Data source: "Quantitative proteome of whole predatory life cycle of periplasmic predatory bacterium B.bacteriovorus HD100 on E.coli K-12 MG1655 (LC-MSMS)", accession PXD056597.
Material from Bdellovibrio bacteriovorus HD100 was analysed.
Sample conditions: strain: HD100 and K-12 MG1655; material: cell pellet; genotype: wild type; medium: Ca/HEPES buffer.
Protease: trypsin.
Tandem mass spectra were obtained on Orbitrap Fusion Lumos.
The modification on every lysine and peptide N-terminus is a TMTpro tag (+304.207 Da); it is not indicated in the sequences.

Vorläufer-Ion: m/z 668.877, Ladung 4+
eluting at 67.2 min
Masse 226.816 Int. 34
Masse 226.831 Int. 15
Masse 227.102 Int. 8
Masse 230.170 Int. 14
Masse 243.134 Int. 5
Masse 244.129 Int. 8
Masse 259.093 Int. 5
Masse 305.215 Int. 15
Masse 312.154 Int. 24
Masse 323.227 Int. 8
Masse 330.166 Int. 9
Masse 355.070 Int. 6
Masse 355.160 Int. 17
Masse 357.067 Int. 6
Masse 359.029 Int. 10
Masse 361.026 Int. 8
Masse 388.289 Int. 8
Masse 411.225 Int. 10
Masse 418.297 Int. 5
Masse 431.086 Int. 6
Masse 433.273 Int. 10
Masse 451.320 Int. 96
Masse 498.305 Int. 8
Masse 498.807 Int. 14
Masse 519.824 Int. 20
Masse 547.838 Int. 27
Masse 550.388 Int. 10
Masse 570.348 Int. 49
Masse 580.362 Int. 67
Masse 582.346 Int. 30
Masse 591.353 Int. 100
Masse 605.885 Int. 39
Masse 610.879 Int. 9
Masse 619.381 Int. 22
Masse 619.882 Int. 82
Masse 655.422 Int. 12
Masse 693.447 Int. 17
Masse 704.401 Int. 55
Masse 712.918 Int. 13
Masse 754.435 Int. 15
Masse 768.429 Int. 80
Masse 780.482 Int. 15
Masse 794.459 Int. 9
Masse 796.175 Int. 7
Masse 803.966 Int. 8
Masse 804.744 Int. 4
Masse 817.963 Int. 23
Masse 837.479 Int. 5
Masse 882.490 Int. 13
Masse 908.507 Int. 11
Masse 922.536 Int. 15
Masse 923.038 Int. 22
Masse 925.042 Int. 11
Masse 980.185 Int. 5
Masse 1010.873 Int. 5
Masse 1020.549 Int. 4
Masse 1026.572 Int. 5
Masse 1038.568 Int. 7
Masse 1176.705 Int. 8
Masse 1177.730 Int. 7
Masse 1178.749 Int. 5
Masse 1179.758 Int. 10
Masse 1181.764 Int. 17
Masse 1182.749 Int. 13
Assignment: KEEVSPEQVEESLEK
Reliability: almost certain
Chemical formula: C98[13C]21H197N21[15N]6O40
Monoisotopic mass: 2671.4738 Da
Backbone bonds with an ion: 11 of 14
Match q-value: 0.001
Protein: RNA polymerase sigma-E factor (rpoE, Q6MPH3)
Residues: 79-93
Species: Bdellovibrio bacteriovorus
Observed mass: 2671.479 Da
Stretches of unproven order: K1-E3, P6-E7
Annotation: y1 +K = 451.320; y2 +E = 580.362; y3 +L = 693.447; y4 +S = 780.482; y6 +EE = 1038.568; b3²⁺ +KEE = 498.305; b4²⁺ +V = 547.838; b5²⁺ +S = 591.353; b7²⁺ +PE = 704.401; b8²⁺ +Q = 768.429; b9²⁺ +V = 817.963; b10²⁺ +E = 882.490; y6-H2O = 1020.549; b5-H2O²⁺ = 582.346; int. PE = 227.102; int. LE = 243.134; int. EE = 259.093; int. ESL-H2O = 312.154; int. ESL = 330.166; int. PEQ = 355.160; cleaved tag = 305.215